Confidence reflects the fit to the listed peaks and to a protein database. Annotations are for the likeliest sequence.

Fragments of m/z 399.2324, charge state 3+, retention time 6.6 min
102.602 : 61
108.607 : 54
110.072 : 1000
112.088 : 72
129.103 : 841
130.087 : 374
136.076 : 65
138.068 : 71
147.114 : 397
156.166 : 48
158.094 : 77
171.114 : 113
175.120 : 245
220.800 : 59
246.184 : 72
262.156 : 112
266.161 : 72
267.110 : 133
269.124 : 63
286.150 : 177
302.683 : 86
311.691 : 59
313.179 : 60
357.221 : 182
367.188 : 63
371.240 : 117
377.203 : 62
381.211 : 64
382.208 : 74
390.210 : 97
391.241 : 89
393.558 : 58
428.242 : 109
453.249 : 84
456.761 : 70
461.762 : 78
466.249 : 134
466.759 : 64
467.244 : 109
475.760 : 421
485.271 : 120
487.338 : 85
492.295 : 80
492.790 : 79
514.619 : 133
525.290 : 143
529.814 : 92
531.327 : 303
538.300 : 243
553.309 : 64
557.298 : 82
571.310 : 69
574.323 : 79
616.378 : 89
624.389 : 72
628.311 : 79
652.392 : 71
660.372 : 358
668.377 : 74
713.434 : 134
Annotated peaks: 147.114 y1 +K, 246.184 y2 +V, 574.323 y5 +QEA, 529.814 y9 2+, 266.161 b2 +HK, 262.156 b4 2+ +EK, 311.691 b5 2+ +V, 475.760 b8 2+ +QEA, 525.290 b9 2+ +V, 129.103 y1-H2O, 130.087 y1-NH3, 428.242 y4-H2O, 557.298 y5-NH3, 456.761 y8-H2O 2+, 377.203 b3-H2O, 302.683 b5-H2O 2+, 466.759 b8-H2O 2+, 467.244 b8-NH3 2+, 393.558 precursor-NH3 3+, 110.072 immonium H
Possible peptides:
1. HKEKVQEAVK: 0.98
Calculated mass: 1194.6721 Da | Intensity explained: 50% | Bond coverage: 6 of 9 | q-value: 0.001 | Taxon: Acididesulfobacillus acetoxydans

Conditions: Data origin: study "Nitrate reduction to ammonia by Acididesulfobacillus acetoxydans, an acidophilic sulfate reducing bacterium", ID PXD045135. Organism(s): Acididesulfobacillus acetoxydans. Sample conditions: strain: DSM 29876; material: cells; medium: anoxic basal medium with glycerol and yeast extract; time: mid-exponential phase; treatment: sulfate as electron acceptor (20 mM sulfate). enzyme=trypsin. The instrument in this experiment was Orbitrap Exploris 480; ions were fragmented by HCD.